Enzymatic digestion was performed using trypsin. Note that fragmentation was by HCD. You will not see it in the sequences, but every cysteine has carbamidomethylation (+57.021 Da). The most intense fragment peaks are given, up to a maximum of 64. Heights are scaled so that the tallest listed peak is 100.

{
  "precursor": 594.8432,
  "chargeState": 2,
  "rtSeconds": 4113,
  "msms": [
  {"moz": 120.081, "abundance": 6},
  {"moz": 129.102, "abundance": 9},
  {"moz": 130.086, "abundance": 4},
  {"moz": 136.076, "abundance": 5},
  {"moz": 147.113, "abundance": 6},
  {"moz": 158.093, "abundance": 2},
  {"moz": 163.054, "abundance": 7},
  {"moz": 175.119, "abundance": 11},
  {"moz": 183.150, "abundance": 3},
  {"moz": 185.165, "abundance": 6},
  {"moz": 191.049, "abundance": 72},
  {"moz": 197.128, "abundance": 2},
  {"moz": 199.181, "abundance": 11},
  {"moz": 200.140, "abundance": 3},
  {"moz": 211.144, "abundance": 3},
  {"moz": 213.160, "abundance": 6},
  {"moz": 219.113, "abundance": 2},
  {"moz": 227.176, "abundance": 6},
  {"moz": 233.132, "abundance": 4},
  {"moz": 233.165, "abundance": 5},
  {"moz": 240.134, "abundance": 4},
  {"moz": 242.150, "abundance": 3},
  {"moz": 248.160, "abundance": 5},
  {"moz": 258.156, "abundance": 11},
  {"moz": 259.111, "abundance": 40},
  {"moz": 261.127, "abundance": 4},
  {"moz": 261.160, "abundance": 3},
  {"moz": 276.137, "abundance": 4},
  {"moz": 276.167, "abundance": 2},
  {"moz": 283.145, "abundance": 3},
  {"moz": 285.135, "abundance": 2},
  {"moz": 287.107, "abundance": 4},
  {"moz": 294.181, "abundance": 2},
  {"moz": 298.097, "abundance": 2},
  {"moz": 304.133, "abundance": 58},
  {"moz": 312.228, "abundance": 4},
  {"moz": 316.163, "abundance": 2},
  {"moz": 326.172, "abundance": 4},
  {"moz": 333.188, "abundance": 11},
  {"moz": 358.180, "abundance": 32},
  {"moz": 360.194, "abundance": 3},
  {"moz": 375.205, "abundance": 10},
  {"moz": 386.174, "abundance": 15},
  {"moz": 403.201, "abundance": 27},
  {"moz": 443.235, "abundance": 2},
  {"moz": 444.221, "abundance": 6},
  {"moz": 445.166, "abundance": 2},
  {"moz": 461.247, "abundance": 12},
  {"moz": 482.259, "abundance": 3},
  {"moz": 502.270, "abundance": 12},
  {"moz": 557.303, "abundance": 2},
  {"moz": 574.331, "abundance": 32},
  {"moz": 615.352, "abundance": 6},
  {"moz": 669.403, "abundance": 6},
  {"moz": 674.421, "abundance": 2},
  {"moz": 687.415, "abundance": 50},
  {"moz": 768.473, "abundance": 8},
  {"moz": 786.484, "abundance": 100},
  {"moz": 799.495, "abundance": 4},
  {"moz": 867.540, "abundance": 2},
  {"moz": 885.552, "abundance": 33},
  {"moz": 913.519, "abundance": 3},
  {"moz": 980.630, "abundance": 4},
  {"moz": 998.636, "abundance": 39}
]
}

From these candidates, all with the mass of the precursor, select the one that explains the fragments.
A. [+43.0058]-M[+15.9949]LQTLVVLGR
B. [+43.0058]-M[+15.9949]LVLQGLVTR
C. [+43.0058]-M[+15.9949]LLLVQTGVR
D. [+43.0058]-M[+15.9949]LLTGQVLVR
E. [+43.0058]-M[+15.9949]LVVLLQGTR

Final answer: E, [+43.0058]-M[+15.9949]LVVLLQGTR. Tally of matched b and y ions: 5 for A, 9 for B, 5 for C, 5 for D and 15 for E.

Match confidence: 99%
Ion assignments: y1-NH3 at 158.093, a1 at 163.054, y1 at 175.119, int(LV-CO) at 185.165, b1 at 191.049, int(LL-CO) at 199.181, int(LV) at 213.160, int(LL) at 227.176, b2-CH4SO at 240.134, int(LQ) at 242.150, y2-H2O at 258.156, a2 at 276.137, y2 at 276.167, b2 at 304.133, int(LVV) at 312.228, y3-NH3 at 316.163, y3 at 333.188, a3 at 375.205, b3 at 403.201, y4-H2O at 443.235, y4-NH3 at 444.221, y4 at 461.247, b4 at 502.270, y5-NH3 at 557.303, y5 at 574.331, b5 at 615.352, y6-H2O at 669.403, y6 at 687.415, y7-H2O at 768.473, y7 at 786.484, y8-H2O at 867.540, y8 at 885.552, b8 at 913.519, y9-H2O at 980.630, y9 at 998.636